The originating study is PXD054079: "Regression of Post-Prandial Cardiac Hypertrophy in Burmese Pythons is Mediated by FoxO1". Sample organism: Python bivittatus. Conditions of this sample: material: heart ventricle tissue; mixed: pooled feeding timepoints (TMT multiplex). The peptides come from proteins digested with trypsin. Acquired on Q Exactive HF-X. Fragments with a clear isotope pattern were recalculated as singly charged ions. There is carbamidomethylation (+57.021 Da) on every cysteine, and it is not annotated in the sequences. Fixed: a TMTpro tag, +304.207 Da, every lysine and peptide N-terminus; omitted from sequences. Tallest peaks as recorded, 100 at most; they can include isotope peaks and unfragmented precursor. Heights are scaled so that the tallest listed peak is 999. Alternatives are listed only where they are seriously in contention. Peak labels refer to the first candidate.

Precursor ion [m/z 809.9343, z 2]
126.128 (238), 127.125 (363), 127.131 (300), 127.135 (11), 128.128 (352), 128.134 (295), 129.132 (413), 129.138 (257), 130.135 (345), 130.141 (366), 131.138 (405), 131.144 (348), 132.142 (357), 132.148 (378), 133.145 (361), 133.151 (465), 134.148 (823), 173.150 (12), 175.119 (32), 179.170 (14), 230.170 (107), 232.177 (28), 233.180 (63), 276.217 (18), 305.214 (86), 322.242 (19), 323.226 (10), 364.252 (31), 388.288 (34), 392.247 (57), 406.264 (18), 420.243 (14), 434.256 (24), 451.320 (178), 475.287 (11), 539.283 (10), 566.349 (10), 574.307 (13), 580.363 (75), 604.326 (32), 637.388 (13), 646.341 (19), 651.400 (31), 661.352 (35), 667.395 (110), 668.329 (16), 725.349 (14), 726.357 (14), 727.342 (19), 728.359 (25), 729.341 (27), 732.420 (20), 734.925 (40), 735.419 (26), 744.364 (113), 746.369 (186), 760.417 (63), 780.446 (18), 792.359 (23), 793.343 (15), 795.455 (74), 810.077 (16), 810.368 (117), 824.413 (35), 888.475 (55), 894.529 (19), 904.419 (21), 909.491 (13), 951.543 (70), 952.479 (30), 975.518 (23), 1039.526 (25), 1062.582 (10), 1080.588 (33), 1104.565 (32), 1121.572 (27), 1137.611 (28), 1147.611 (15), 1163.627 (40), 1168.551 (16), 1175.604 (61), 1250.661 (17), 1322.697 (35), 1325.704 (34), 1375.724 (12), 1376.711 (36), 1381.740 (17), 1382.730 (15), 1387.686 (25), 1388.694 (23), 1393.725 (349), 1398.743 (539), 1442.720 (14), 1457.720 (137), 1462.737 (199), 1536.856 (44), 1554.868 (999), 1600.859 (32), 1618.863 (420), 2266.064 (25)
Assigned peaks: y1 = 451.32, y2 = 580.36, y3 = 667.40, y4 = 795.46, y5 = 894.53, y6 = 951.54, y7 = 1080.59, b1 = 392.25, b2 = 539.28, b3 = 668.33, b4 = 725.35, b5 = 824.41, b6 = 952.48, b8 = 1168.55, y7-H2O = 1062.58, y8-CH4SO = 1163.63, b2-CH4SO = 475.29, b3-CH4SO = 604.33, b4-CH4SO = 661.35, b5-CH4SO = 760.42, b6-CH4SO = 888.48, a1 = 364.25, parent = 1618.86, cleaved tag = 305.21, tag reporter = 126.13, tag reporter = 127.13, tag reporter = 127.13, tag reporter = 127.14, tag reporter = 128.13, tag reporter = 128.13, tag reporter = 129.13, tag reporter = 129.14, tag reporter = 130.14, tag reporter = 130.14, tag reporter = 131.14, tag reporter = 131.14, tag reporter = 132.14, tag reporter = 132.15, tag reporter = 133.15, tag reporter = 133.15, tag reporter = 134.15
Best candidate: SM[Oxidation]EGVQSEK
Confidence in the match: good
Precursor error: +0.7 ppm | Explained intensity: 66% | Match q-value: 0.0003 | Source protein: Zinc finger FYVE domain-containing protein (ZFYVE16, A0A9F5IQN1) | Residues: 1367-1375 | Observed mass: 1617.854 Da | Residues the ladder does not order: none